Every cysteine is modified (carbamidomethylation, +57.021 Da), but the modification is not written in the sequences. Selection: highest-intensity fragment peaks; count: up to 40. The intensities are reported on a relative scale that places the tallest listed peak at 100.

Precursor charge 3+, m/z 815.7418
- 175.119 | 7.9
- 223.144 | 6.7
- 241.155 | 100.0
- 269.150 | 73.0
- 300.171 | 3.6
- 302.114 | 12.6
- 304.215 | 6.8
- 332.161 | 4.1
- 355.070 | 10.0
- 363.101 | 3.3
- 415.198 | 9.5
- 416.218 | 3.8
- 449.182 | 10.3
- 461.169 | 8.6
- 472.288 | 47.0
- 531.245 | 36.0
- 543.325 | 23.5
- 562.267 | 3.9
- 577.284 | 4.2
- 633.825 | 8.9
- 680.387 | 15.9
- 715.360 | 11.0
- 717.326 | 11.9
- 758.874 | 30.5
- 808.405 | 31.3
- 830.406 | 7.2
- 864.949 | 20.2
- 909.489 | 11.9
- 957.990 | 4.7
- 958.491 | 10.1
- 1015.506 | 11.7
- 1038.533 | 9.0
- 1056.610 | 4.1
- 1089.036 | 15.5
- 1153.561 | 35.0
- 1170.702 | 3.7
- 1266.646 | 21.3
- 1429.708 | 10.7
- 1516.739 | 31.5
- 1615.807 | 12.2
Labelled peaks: y1 175.12, a2 241.16, b2 269.15, int(WL) 300.17, int(DW) 302.11, int(DWL) 415.20, b3 416.22, int(FDW) 449.18, y4 472.29, b4 531.25, y5 543.33, int(LFDW) 562.27, y10(2+) 577.28, y11(2+) 633.83, y6 680.39, y12(2+) 715.36, b5 717.33, y13(2+) 758.87, y14(2+) 808.41, b6 830.41, y15(2+) 864.95, y8 909.49, y16(2+) 957.99, y16(2+) M+1 958.49, y17(2+) 1015.51, y9 1038.53, y18(2+) 1089.04, y10 1153.56, y11 1266.65, y12 1429.71, y13 1516.74, y14 1615.81
Possible peptides: {"(+26.02)-ELFDWLVSYIDETQHAPSIR": "90%"}
Monoisotopic mass: 2444.2012 Da
Intensity explained: 93%
Cleavages seen: 15 of 19
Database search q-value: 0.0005
From protein: Transcription regulator LexA (lexA, P73722)
Taxon: Synechocystis sp.
Neutral mass: 2444.204 Da
Order taken from the database: E1-L2, T13-Q14, P17-I19

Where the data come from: The sample comes from Synechocystis sp. PCC 6803 substr. GT-I. Protein digestion was performed with trypsin. Which instrument and fragmentation? Q Exactive HF and HCD.